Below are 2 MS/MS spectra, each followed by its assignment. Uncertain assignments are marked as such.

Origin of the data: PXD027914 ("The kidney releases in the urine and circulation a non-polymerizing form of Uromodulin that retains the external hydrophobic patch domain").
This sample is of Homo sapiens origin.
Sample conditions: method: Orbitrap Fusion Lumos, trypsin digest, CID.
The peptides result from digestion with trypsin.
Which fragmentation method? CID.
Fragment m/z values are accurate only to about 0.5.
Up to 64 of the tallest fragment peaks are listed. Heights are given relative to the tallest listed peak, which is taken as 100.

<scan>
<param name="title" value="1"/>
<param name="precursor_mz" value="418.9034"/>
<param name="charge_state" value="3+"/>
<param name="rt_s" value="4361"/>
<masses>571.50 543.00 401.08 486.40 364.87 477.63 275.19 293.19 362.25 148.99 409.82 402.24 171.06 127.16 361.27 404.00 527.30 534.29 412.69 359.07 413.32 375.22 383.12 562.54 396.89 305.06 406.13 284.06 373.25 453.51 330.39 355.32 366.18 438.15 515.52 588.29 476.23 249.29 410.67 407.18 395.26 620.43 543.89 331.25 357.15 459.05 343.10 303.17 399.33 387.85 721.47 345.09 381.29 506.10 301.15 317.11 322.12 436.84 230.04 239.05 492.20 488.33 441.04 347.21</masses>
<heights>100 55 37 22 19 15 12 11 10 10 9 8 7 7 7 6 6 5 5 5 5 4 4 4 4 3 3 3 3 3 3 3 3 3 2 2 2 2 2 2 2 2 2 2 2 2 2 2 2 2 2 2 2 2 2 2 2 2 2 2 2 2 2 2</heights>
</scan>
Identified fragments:
y(4)	534.29
y(6)^2 +GH	364.87
y(8)^2 +QD	486.40
y(9)^2 +L	543.00
y(9)^3	362.25
y(10)^2 +G	571.50
b(2) +LG	171.06
b(5) +LQD	527.30
b(7) +GH	721.47
y(8)-H2O^2 or y(8)-NH3^2	477.63
Proposed sequence: LGLQDGHLVFR
How sure: 0.99
Modified residues: none
Monoisotopic mass: 1253.6881 Da
Matched intensity: 52%
Backbone bonds with an ion: 5 of 10
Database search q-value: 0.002
Protein match: Basement membrane-specific heparan sulfate proteoglycan core protein (HSPG2, P98160)
Organism: Homo sapiens
Observed mass: 1253.688 Da

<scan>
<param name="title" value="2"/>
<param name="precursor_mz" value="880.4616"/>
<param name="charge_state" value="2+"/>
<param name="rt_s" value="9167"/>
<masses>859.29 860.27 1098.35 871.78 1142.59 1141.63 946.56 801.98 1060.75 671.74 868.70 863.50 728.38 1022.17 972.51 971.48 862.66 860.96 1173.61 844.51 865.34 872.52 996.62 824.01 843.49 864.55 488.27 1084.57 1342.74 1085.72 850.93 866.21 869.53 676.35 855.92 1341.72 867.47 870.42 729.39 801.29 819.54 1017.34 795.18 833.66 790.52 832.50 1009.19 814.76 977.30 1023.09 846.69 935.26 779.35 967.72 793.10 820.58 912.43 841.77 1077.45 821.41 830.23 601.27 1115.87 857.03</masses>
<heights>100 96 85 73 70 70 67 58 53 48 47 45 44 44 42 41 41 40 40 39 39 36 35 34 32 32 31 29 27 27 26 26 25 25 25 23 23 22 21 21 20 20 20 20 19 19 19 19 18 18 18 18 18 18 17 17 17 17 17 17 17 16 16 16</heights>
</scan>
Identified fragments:
y(6)	728.38
y(7) +D	843.49
y(8) +Q	971.48
y(9) +L	1084.57
y(10) +G	1141.63
y(12) +SL	1341.72
b(6)	676.35
b(4)-H2O	488.27
b(5)-H2O	601.27
precursor-H2O^2	871.78
y(6) 13C	729.39
Proposed sequence: (carb)-DFISLGLQDGHLVFR
How sure: 0.75
Observed mass: 1758.909 Da